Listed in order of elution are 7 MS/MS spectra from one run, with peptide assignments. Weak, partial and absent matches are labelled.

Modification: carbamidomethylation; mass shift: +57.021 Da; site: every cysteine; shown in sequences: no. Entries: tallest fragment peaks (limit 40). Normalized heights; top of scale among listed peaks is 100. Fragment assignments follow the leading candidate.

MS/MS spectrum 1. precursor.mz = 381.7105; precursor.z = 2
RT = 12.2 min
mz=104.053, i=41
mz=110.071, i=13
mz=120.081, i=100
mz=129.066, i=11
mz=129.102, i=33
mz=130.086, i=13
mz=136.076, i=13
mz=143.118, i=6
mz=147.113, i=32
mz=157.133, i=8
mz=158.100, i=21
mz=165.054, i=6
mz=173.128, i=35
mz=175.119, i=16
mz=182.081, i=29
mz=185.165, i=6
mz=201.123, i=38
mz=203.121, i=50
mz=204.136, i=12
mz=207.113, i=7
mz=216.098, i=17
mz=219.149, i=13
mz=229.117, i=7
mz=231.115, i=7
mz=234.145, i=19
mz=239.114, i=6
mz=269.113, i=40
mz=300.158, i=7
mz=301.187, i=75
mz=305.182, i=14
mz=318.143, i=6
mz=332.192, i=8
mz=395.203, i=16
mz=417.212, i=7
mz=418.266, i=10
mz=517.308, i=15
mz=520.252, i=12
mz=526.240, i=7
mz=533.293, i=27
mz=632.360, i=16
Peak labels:
147.113 y1 +K
204.136 y2 +G
301.187 y3 +P
216.098 b2 +TN
129.102 y1-18
130.086 y1-17
120.081 imm F
Possible peptides: {"TNFVPGK": "90%"}

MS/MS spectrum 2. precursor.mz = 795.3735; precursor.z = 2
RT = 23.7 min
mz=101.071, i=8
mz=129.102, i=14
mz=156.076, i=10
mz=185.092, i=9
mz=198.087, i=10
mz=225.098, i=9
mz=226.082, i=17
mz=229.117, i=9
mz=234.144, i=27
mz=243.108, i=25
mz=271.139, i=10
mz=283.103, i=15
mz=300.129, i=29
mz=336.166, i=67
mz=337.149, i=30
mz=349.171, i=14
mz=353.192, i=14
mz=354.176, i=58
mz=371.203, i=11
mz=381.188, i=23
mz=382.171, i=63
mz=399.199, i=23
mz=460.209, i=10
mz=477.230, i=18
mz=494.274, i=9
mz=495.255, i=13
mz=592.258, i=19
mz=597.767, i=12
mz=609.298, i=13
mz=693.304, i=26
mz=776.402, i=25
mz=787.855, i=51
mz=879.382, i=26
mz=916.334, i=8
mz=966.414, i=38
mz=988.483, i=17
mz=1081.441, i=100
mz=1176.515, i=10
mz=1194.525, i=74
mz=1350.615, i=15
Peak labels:
776.402 y6
988.483 y8 +PD
185.092 b2 +SP
Possible peptides: {"SPVCSAPDPNLNYR": "50%"}

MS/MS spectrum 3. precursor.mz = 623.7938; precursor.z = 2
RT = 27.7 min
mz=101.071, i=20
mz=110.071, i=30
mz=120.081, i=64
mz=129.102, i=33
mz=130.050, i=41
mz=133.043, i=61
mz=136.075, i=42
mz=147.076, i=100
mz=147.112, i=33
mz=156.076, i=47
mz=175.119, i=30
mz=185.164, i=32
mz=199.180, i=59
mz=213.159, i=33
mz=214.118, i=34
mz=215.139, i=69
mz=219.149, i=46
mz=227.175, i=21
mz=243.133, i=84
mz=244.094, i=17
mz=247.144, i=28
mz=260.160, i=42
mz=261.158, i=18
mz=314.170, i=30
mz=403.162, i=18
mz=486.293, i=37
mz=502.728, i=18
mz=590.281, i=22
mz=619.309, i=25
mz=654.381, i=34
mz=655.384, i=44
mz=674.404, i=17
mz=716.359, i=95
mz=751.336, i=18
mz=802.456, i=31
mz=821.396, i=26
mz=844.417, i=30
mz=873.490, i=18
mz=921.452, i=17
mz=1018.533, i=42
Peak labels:
156.076 y1 +H
844.417 y7
502.728 y8^2+ +C
243.133 b2 +IE
403.162 b3 +C
215.139 a2
590.281 int(PSYEL)
110.071 imm H
133.043 imm C(cam)
136.075 imm Y
Possible peptides: {"IECPSYELVH": "50%"}

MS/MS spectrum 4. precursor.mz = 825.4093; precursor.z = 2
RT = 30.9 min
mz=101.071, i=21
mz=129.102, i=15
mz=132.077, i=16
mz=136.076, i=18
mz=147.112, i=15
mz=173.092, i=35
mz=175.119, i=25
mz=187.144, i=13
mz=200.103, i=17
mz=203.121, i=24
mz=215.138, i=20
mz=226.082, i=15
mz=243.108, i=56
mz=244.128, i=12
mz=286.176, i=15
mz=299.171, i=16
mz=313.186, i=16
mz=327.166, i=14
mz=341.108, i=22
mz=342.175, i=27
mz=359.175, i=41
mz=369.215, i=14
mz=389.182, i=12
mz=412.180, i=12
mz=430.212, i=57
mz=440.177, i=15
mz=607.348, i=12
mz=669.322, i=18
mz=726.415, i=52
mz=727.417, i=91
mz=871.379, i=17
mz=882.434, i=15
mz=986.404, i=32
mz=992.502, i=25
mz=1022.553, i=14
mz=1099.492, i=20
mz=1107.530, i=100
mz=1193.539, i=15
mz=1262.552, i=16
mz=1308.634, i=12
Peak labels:
147.112 y1 +K
1107.530 y9
359.175 b3 +MVQ
430.212 b4 +A
129.102 y1-18
244.128 y2-18
203.121 a2
299.171 int(VQA)
313.186 int(QAL)
389.182 int(PQY)
101.071 imm Q
136.076 imm Y
Possible peptides: {"MVQALPQYSEQIDK": "80%"}

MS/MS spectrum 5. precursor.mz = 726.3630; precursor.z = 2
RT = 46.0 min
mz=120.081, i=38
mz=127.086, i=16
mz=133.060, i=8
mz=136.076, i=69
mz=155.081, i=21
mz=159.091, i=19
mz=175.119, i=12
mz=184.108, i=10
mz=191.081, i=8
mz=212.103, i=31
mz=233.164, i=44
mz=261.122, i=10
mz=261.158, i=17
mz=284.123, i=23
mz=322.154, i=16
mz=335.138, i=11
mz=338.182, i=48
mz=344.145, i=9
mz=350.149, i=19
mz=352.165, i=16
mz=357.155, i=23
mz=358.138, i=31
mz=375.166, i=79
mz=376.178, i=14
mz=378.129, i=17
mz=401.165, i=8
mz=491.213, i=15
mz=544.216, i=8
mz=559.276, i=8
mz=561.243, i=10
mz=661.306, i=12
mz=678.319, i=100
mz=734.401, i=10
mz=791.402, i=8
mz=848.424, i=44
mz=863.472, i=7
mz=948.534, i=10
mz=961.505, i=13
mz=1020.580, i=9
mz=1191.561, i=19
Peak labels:
175.119 y1 +R
338.182 y2 +Y
678.319 y5 +PQD
791.402 y6 +I
848.424 y7 +G
961.505 y8 +I
1191.561 y10 +DD
261.158 b2 +LF
491.213 b4 +DD
233.164 a2
344.145 int(DDI)
378.129 int(FDD)
401.165 int(DDIG)
120.081 imm F
136.076 imm Y
Possible peptides: {"LFDDIGIPQDYR": "50%", "LFDDLGIPQDYR": "50%"}

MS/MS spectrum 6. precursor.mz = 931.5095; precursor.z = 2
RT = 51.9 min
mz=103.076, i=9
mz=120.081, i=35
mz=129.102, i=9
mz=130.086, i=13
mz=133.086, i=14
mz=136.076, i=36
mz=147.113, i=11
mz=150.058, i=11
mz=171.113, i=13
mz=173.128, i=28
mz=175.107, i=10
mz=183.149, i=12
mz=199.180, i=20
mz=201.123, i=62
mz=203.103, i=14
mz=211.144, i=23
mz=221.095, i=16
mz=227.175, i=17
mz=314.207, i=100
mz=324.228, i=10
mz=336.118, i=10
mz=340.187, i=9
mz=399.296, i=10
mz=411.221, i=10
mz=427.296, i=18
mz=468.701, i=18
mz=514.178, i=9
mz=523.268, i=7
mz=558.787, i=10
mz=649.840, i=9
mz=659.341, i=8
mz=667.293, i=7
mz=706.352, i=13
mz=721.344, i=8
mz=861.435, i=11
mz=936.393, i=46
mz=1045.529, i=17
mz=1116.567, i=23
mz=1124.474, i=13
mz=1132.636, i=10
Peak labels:
150.058 y1 +M
221.095 y2 +A
201.123 b2 +TV
314.207 b3 +L
427.296 b4 +I
1132.636 b11
173.128 a2
399.296 a4
324.228 int(LIP)
340.187 int(EPL)
411.221 int(PLEA)
Possible peptides: {"TVLIPIAHGTEPLEAVAM": "75%"}

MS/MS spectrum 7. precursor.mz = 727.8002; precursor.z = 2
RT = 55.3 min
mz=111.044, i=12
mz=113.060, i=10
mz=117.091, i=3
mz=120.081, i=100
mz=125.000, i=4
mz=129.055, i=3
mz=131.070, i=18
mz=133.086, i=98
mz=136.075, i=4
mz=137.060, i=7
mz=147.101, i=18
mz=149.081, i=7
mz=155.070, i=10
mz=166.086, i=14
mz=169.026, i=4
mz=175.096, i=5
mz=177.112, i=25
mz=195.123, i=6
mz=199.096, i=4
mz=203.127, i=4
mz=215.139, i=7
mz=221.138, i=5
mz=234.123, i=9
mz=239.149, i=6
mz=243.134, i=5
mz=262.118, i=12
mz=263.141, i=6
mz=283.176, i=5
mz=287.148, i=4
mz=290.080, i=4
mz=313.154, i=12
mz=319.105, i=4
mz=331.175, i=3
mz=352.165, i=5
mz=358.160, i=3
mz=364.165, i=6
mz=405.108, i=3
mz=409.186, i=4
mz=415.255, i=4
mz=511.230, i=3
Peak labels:
166.086 y1 +F
313.154 y2 +F
243.134 b2 +LE
358.160 b3 +D
409.186 y3-18
215.139 a2
405.108 int(EDC)
120.081 imm F
Possible peptides: {"LEDCESFFNFF": "55%"}

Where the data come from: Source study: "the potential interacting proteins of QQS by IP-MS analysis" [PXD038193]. The sample derives from Arabidopsis thaliana. Anthers at flower stages 12-15 were collected; proteins were immunoprecipitated via the FLAG or GFP tag and analysed by LC-MS/MS on an LTQ instrument. Protease used: trypsin. Setup: LTQ, HCD.